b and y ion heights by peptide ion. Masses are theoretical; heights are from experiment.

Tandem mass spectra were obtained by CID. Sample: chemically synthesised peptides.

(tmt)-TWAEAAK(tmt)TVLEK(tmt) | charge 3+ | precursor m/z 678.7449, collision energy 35
331.2179 / 130 (b1)
376.2757 / 250 (y1)
505.3183 / 200 (y2)
517.2972 / 90 (b2)
588.3343 / 250 (b3)
608.8582 / 540 (b7^2+)
618.4024 / 490 (y3)
623.9104 / 150 (y7^2+)
659.4290 / 1000 (y8^2+)
708.9162 / 390 (b9^2+)
717.3769 / 440 (b4)
723.9503 / 190 (y9^2+)
759.4688 / 370 (y10^2+)
765.4583 / 330 (b10^2+)
788.4140 / 110 (b5)
818.5185 / 290 (y5)
829.9796 / 410 (b11^2+)
852.5084 / 640 (y11^2+)
859.4511 / 130 (b6)
1175.7764 / 20 (y6)
1216.7090 / 10 (b7)
1317.8506 / 10 (y8)
1416.8251 / 10 (b9)
1529.9092 / 10 (b10)

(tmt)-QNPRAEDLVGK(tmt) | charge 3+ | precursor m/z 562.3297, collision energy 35
358.2288 / 20 (b1)
363.2164 / 40 (b4^2+)
376.2757 / 30 (y1)
433.2972 / 170 (y2)
445.2632 / 20 (y6^2+)
463.2563 / 120 (b6^2+)
472.2717 / 120 (b2)
520.7698 / 1000 (b7^2+)
532.3656 / 120 (y3)
577.3118 / 50 (b8^2+)
607.3588 / 50 (y9^2+)
626.8460 / 30 (b9^2+)
645.4497 / 360 (y4)
655.3568 / 30 (b10^2+)
664.3802 / 80 (y10^2+)
760.4766 / 60 (y5)
889.5192 / 10 (y6)
960.5563 / 20 (y7)
1040.5322 / 10 (b7)

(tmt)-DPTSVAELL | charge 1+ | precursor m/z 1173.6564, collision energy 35
345.1971 / 70 (b1)
543.2976 / 50 (b3)
630.3297 / 120 (b4)
729.3980 / 300 (b5)
800.4351 / 320 (b6)
829.4666 / 130 (y8)
929.4777 / 960 (b7)
1042.5618 / 1000 (b8)

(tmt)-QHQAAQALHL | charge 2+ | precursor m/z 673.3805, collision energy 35
269.1608 / 250 (y2)
358.2288 / 40 (b1)
382.2449 / 50 (y3)
383.2139 / 40 (b5^2+)
447.2432 / 280 (b6^2+)
453.2820 / 50 (y4)
482.7617 / 610 (b7^2+)
495.2877 / 60 (b2)
539.3038 / 280 (b8^2+)
581.3406 / 20 (y5)
607.8333 / 1000 (b9^2+)
623.3463 / 80 (b3)
652.3777 / 40 (y6)
694.3834 / 60 (b4)
723.4148 / 30 (y7)
765.4205 / 110 (b5)
851.4734 / 20 (y8)
893.4791 / 160 (b6)
964.5162 / 230 (b7)
988.5323 / 50 (y9)
1077.6002 / 840 (b8)

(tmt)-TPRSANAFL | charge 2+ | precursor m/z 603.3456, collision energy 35
279.1703 / 120 (y2)
331.2179 / 250 (b1)
336.2055 / 50 (b4^2+)
371.7241 / 40 (b5^2+)
428.7455 / 350 (b6^2+)
438.2403 / 20 (y8^2+)
464.2504 / 640 (y4)
537.7983 / 1000 (b8^2+)
584.3718 / 50 (b3)
671.4038 / 10 (b4)
742.4409 / 30 (b5)
778.4206 / 10 (y7)
856.4838 / 70 (b6)
875.4734 / 580 (y8)
927.5209 / 210 (b7)
1074.5894 / 50 (b8)

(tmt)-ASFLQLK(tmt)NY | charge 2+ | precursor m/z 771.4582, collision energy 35
301.2073 / 120 (b1)
388.2393 / 120 (b2)
535.3077 / 210 (b3)
621.3582 / 20 (y8^2+)
623.8998 / 440 (b7^2+)
648.3918 / 250 (b4)
653.3820 / 290 (y3)
680.9213 / 1000 (b8^2+)
766.4661 / 60 (y4)
776.4504 / 180 (b5)
889.5345 / 190 (b6)
894.5247 / 210 (y5)
1007.6087 / 190 (y6)
1154.6771 / 110 (y7)
1241.7091 / 200 (y8)

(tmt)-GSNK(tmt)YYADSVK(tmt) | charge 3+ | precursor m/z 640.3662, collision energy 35
376.2757 / 120 (y1)
423.2659 / 50 (b4^2+)
475.3441 / 40 (y2)
488.2666 / 20 (b3)
504.7976 / 110 (b5^2+)
562.3762 / 480 (y3)
586.3292 / 270 (b6^2+)
621.8478 / 170 (b7^2+)
677.4031 / 90 (y4)
679.3613 / 1000 (b8^2+)
716.4160 / 30 (y8^2+)
722.8773 / 130 (b9^2+)
748.4402 / 110 (y5)
772.4115 / 90 (b10^2+)
773.4375 / 50 (y9^2+)
816.9535 / 40 (y10^2+)
845.5245 / 170 (b4)
911.5035 / 60 (y6)
1074.5669 / 30 (y7)
1357.7152 / 10 (b8)

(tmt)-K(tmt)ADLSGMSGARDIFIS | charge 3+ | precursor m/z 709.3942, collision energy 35
329.7362 / 20 (b2^2+)
387.2497 / 1000 (b3^2+)
443.7917 / 78 (b4^2+)
487.3078 / 98 (b5^2+)
515.8185 / 177 (b6^2+)
581.3387 / 118 (b7^2+)
587.4281 / 216 (b1)
594.3134 / 20 (y5)
624.8547 / 59 (b8^2+)
653.3655 / 78 (b9^2+)
677.3452 / 39 (y13^2+)
688.8840 / 137 (b10^2+)
766.9346 / 20 (b11^2+)
773.4922 / 59 (b3)
824.4481 / 196 (b12^2+)
878.4730 / 59 (y8)
880.9901 / 137 (b13^2+)
954.5243 / 902 (b14^2+)
965.5051 / 78 (y9)
1011.0663 / 98 (b15^2+)
1096.5455 / 20 (y10)
1153.5670 / 59 (y11)
1240.5990 / 59 (y12)
1353.6831 / 177 (y13)